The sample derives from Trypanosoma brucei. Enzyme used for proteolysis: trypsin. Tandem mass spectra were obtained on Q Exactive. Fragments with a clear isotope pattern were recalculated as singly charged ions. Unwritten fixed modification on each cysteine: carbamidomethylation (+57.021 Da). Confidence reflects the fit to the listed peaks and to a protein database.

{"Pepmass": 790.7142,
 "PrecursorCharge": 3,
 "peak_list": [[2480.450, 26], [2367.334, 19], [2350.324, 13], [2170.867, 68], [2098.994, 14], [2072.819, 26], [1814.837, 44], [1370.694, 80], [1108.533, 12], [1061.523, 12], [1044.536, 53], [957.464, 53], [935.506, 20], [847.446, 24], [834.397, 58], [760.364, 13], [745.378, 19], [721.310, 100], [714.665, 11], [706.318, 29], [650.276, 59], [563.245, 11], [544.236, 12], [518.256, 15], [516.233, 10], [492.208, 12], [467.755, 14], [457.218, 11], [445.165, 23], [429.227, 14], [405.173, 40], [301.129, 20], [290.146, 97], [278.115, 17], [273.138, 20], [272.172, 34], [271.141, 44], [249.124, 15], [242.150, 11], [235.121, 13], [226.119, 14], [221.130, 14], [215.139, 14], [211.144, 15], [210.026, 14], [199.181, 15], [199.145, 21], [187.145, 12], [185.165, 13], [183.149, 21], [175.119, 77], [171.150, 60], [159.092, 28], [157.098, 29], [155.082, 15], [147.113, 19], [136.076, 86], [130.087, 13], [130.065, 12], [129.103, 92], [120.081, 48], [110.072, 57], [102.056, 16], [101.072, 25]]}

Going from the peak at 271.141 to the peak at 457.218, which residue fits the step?
That is a gap of 186.077, so it matches tryptophan (W) (residue mass 186.079).

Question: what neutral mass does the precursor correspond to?
2369.121 Da [(m/z − 1.00728) × 3].

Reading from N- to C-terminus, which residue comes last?
Arginine, symbol R.

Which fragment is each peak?
101.072 imm Q | 110.072 imm H | 120.081 imm F | 129.103 a2 | 157.098 b2 | 159.092 imm W | 175.119 y1 | 183.149 internal PL-CO | 211.144 internal PL | 226.119 internal QP | 235.121 internal HP | 271.141 b3 | 290.146 y2 | 301.129 internal NW | 405.173 y3 | 429.227 a4 | 445.165 internal CFH | 457.218 b4 | 492.208 y4 | 544.236 internal VCFH | 563.245 y5 | 650.276 y6 | 721.310 y7 | 745.378 y14-H2O++ | 760.364 b13-NH3++ | 834.397 y8 | 957.464 y17++ | 1044.536 y10 | 1370.694 y13 | 1814.837 y16

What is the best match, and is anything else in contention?
GVNWVCFHPTQPLIASASDDR
Confidence: almost certain, 99%

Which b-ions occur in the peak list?
b2, b3 and b4.

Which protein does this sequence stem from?
Coatomer subunit alpha (Tb04.5D20.570, Q57UT0), residues 198 to 218.

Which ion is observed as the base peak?
At m/z 721.310: y7, corresponding to the last 7 residues (ASASDDR), charge 1+.

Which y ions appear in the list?
y1, y2, y3, y4, y5, y6, y7, y8, y10, y13, y16 and y17.